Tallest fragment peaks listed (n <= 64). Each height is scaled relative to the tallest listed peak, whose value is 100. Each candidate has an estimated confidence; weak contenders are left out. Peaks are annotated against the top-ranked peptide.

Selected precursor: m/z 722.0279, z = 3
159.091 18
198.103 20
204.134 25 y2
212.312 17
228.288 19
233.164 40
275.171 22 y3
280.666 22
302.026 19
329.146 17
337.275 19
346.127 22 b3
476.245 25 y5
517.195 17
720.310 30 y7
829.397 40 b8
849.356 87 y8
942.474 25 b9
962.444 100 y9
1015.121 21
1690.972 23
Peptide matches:
1. TEDIAEAVIFLIEDESNAGK, 0.90
Modifications: none
Calculated monoisotopic mass: 2163.0583 Da
Bonds covered: 9 of 19
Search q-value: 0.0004
Observed mass: 2163.062 Da
Order not shown by the fragments: T1-D3, I4-V8, F10-L11, D14-E15, S16-N17, G19-K20

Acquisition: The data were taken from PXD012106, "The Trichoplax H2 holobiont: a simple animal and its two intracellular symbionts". The sample was obtained from Trichoplax sp. H2. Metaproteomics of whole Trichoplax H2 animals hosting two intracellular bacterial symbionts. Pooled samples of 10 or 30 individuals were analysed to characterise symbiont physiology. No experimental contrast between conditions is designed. Experimental condition: material: whole animals. Digestion protease: trypsin. Which instrument and fragmentation? Q Exactive and HCD.